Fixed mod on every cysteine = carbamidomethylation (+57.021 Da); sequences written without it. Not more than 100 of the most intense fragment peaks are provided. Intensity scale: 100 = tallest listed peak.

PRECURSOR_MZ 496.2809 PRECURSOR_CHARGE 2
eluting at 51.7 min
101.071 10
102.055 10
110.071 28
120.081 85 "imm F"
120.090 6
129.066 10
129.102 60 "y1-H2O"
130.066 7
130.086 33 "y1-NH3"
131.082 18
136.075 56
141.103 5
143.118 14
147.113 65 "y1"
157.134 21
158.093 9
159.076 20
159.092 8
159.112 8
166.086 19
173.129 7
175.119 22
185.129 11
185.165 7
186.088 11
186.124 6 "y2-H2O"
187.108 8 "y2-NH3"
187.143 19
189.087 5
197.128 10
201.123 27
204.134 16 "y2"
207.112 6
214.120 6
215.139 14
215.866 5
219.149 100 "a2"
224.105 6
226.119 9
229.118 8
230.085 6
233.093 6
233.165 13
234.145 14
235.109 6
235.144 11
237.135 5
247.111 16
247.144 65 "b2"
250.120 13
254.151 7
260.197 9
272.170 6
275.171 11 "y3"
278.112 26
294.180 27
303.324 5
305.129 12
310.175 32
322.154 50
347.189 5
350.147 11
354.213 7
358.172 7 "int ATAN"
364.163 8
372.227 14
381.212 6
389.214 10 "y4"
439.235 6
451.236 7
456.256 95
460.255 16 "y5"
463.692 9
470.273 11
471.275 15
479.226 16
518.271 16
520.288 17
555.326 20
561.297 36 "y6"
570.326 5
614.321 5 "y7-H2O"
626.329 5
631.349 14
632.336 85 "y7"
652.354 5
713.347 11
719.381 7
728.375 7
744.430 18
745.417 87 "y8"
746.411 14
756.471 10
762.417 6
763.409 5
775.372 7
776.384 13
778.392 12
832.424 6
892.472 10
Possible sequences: {"VFIATANAGK": "99%"}
Formula: C45H74N12O13
Precursor mass error: -2.6 ppm
Share of listed intensity explained: 39%
Bond coverage: 8 of 9
Precursor neutral mass: 990.547 Da

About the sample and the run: The protein sample was treated with trypsin for digestion. The spectra were recorded with HCD fragmentation.